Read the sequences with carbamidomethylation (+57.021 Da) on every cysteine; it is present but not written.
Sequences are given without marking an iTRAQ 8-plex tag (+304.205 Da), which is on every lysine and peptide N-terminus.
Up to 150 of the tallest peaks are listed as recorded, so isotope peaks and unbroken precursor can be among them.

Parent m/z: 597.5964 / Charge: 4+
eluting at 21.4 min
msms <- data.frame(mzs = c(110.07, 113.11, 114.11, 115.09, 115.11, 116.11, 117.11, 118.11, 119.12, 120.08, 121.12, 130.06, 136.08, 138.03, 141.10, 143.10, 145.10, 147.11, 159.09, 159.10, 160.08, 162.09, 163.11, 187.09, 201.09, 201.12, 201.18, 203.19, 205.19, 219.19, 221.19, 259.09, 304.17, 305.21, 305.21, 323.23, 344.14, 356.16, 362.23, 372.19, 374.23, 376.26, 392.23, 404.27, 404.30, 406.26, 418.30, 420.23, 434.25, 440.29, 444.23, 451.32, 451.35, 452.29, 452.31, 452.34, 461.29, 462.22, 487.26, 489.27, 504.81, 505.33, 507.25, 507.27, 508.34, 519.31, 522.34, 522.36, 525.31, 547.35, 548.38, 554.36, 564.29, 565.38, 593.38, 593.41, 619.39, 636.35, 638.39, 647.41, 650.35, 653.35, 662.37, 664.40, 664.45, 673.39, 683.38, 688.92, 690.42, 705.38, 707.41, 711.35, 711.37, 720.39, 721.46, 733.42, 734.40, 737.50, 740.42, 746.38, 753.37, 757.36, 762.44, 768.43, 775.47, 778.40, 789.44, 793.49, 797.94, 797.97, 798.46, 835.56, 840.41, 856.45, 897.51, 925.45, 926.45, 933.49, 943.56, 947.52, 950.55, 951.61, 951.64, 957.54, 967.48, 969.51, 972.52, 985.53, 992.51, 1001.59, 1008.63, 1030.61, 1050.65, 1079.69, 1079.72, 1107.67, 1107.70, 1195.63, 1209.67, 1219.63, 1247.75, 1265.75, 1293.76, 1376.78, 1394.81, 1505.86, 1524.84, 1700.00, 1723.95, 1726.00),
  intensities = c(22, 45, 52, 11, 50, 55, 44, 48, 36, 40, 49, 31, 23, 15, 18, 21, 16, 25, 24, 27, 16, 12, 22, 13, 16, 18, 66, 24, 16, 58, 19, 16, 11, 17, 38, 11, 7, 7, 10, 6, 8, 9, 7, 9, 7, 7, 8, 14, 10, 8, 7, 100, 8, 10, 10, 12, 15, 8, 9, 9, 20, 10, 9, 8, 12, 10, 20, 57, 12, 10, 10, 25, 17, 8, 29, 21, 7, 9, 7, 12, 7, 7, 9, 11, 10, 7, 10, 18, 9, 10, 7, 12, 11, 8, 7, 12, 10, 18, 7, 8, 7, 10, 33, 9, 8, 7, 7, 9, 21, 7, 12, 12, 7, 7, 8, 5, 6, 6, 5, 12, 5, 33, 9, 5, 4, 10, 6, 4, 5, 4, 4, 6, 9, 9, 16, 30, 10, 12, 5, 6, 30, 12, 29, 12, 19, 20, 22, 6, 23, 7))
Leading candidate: KVDGVWTEAEAAAK
Match confidence: confident, 99%
Calculated mass: 2386.3624 Da; Precursor error: -2.5 ppm; Intensity explained: 40%; Backbone bonds with an ion: 12 of 13; Observed mass: 2386.356 Da; Residues the ladder does not order: V2-D3
Labelled peaks: y1 at 451.32, y2 at 522.36, reporter ion at 116.11, reporter ion at 114.11, reporter ion at 115.11, reporter ion at 121.12, reporter ion at 118.11, reporter ion at 113.11, reporter ion at 117.11, whole tag at 305.21, reporter ion at 119.12, b3 at 951.61, b8²⁺ at 762.44, b6 at 1293.76, y3 at 593.38, b5²⁺ at 554.36, W immonium at 159.09, b10 at 1723.95, b9²⁺ at 797.94, b4²⁺ at 504.81, b8-H2O at 1505.86, b7 at 1394.81, b1 at 737.50, b7-H2O²⁺ at 688.92, y4-NH3 at 647.41, b5 at 1107.70, y2-NH3 at 505.33, y5 at 793.49, y5-H2O at 775.47, b6-H2O²⁺ at 638.39, b9-NH3²⁺ at 789.44, b4 at 1008.63

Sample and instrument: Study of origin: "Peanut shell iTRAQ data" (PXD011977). The material is from Arachis hypogaea. Sample details: run type: fraction series; material: shell; extract: high-pH reversed-phase peptide fraction; itraq channels: mixed treatment conditions. The proteins were cleaved with trypsin. Run on TripleTOF 5600.